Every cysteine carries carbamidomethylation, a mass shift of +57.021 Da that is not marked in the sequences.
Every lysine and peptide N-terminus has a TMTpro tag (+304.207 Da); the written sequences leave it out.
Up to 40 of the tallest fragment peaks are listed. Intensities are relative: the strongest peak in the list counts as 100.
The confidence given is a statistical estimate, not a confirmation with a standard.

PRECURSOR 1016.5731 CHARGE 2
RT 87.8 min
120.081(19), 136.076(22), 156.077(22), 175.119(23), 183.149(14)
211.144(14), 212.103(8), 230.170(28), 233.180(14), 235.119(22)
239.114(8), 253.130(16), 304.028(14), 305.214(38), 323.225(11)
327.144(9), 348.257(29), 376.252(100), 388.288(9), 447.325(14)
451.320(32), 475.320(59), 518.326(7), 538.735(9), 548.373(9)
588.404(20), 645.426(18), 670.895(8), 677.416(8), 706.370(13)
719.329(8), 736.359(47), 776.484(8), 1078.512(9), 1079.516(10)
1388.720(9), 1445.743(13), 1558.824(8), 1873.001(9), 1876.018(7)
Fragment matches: 175.119: y1, 736.359: y7, 1078.512: y11, 376.252: b1, 475.320: b2, 588.404: b3, 645.426: b4, 719.329: y7-NH3, 348.257: a1, 447.325: a2, 183.149: internal PL-CO, 211.144: internal PL, 305.214: cleaved tag, 1079.516: y11 isotope
Best candidate: AVLGPLVGAVDQGTSSTR [probable]
PTMs: only the fixed ones; Molecular formula: C81[13C]7H151N23[15N]2O29; Monoisotopic mass: 2031.1285 Da; Mass error: +1.5 ppm; Intensity explained: 54%; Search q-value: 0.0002; Measured neutral mass: 2031.132 Da

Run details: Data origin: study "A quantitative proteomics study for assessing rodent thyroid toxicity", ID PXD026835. Species of origin: Rattus norvegicus. Sample conditions: strain: Wistar (RjHan:WI), male; material: liver; fraction: 2. Enzymatic digestion was performed using trypsin. Mass spectrometer: Q Exactive HF. Fragmentation method: HCD.